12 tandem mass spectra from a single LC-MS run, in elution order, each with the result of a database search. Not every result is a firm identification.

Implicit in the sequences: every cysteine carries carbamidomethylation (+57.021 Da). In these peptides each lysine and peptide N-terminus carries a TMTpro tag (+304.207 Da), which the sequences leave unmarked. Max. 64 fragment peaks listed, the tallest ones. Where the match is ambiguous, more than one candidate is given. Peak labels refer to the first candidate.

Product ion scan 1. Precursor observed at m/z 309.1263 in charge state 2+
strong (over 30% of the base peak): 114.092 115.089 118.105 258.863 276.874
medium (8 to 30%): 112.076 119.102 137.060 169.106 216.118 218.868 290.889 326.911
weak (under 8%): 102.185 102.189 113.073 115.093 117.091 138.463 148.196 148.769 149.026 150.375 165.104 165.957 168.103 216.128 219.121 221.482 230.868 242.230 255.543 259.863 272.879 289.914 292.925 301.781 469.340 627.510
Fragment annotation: none
Putative IDs: no confident match

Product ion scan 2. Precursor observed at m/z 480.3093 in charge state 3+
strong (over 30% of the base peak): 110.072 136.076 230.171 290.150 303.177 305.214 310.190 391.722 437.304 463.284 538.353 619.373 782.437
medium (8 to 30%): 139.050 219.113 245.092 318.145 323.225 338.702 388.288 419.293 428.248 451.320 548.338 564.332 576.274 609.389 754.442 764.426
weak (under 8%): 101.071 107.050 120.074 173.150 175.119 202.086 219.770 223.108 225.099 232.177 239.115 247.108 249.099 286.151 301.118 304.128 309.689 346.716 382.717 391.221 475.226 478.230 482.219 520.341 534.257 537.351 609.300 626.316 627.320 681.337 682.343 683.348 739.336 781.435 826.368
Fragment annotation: none
Putative IDs: unknown

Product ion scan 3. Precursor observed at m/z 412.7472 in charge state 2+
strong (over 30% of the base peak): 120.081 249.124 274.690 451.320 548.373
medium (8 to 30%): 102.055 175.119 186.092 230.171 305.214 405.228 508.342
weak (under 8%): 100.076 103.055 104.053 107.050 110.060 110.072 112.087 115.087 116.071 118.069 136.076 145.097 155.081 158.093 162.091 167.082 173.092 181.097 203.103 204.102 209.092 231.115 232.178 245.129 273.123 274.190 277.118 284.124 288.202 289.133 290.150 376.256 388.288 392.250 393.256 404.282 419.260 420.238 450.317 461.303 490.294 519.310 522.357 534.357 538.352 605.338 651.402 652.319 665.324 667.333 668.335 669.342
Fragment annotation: none
Putative IDs: none found

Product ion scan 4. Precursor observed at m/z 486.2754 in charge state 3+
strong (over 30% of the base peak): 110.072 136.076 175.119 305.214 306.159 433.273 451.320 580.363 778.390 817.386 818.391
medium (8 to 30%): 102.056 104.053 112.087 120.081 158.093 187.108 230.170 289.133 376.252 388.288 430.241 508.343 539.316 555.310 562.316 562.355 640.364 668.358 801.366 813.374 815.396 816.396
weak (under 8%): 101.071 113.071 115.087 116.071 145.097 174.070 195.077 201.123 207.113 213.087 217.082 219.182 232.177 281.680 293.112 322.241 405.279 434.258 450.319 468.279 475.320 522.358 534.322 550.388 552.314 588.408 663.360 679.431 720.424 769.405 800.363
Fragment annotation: y1 (451.320), y2 (580.363), y3 (679.431), b1 (433.273), b2 (562.316), b3 (663.360), b4 (778.390), y2-H2O (562.355), y2-H2O^2+ (281.680), a1 (405.279), a2 (534.322), Q immonium (101.071), E immonium (102.056), cleaved tag (305.214)
Putative IDs:
  QETDVEK, 90%

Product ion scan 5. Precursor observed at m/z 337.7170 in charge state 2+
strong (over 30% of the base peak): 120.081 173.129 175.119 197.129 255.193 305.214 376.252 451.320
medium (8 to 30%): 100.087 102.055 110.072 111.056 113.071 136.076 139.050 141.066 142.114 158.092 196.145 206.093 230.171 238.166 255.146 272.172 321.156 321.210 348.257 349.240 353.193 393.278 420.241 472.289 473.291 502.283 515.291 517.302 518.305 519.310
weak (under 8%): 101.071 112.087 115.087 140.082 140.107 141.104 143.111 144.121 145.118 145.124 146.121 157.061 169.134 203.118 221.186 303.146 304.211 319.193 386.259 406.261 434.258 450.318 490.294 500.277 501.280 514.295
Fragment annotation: none
Putative IDs: not identified

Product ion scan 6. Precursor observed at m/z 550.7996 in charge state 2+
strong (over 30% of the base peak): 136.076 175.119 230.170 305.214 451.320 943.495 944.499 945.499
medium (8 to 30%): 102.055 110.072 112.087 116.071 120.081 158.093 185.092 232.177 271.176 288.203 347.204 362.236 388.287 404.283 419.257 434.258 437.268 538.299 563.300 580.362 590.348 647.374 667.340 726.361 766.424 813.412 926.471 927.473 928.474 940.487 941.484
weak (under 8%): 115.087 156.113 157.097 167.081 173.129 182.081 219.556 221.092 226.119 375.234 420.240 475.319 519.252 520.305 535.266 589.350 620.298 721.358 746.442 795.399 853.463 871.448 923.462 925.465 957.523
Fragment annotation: none
Putative IDs: unassigned

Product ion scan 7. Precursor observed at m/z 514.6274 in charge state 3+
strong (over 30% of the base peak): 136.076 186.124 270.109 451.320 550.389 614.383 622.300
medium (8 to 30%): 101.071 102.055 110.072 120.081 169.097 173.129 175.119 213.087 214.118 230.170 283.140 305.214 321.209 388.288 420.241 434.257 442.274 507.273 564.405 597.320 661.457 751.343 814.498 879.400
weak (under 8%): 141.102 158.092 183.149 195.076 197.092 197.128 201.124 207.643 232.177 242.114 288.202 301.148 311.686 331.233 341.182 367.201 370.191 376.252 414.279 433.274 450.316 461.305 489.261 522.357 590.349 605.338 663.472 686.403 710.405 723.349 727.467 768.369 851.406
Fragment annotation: y1 (451.320), y2 (550.389), y3 (663.472), b1 (420.241), b2 (507.273), b3 (622.300), b4 (751.343), b5 (879.400), b2-H2O (489.261), a4 (723.349), a5 (851.406), Q immonium (101.071), E immonium (102.055), cleaved tag (305.214)
Putative IDs:
  DSDEQIVK, 95%

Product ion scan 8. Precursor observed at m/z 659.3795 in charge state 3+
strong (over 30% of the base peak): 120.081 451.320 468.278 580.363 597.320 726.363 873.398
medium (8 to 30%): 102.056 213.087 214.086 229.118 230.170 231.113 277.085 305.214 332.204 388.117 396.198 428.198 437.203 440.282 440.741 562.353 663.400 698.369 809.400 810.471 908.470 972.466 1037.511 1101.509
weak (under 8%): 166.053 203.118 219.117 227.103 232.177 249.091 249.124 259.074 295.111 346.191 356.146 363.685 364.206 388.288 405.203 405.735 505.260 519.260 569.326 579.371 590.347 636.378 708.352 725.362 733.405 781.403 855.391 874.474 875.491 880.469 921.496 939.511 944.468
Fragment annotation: y1 (451.320), y2 (579.371), b4 (733.405), y2-NH3 (562.353), E immonium (102.056), cleaved tag (305.214)
Putative IDs:
  VAEEPIPEEVQK, 20%
  TFAAMLVQVMEK, 5%
More than one peptide fits the precursor and some of the fragments.
Likely also present: YEEM[Oxidation]VEFM[Oxidation]EK [z=3] - y2 (580.363), b2 (597.320), b3 (726.363), b4 (873.398), b5 (972.466), b6 (1101.509)

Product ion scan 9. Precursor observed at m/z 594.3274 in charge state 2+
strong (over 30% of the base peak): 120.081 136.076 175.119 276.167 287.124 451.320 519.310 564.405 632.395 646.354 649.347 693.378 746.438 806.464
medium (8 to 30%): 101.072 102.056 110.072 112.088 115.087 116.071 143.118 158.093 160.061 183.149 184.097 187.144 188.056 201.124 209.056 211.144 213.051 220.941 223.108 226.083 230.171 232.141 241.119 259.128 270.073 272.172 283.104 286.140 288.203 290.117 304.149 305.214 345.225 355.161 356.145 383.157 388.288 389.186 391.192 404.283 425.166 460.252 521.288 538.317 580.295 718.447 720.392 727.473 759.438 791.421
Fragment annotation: none
Putative IDs: unidentified

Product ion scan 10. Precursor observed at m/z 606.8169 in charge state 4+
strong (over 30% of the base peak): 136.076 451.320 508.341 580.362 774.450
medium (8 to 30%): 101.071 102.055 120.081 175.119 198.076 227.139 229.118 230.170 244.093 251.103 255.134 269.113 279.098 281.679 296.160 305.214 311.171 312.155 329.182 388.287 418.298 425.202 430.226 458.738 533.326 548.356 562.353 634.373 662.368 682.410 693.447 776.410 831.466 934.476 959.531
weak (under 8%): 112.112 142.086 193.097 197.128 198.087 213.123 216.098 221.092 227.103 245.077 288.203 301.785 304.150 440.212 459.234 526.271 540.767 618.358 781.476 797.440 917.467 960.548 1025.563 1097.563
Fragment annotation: y1 (451.320), y2 (580.362), y3 (693.447), b1 (418.298), b2 (533.326), b3 (662.368), b4 (776.410), b6 (934.476), y2-H2O (562.353), y2-H2O^2+ (281.679), a3 (634.373), Q immonium (101.071), E immonium (102.055), Y immonium (136.076), cleaved tag (305.214)
Putative IDs:
  LDENTGYIDYDQLEK, 98%

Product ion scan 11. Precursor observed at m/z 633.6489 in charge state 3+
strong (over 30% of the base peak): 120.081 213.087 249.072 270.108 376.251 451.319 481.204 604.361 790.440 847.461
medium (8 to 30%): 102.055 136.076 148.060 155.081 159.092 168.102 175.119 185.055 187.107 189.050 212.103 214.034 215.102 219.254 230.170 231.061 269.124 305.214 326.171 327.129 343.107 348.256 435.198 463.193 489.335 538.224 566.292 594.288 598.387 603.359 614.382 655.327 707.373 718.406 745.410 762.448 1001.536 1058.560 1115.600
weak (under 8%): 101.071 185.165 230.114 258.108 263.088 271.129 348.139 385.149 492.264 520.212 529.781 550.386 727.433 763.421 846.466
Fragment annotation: none
Putative IDs: no reliable match

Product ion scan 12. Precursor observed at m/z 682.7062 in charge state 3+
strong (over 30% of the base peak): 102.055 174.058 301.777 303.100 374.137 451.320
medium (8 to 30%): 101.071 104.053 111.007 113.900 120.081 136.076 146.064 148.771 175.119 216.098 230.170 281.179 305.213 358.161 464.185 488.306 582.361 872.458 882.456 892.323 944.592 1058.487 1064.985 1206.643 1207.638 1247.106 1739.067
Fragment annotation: none
Putative IDs: none found

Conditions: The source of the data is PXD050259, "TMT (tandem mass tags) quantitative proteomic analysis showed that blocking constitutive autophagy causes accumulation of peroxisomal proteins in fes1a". The sample was prepared from Arabidopsis thaliana. Sample conditions: material: seedlings; medium: MS solid medium. The protease here was trypsin. The peptide ions were fragmented by HCD; the mass spectrometer was Q Exactive HF.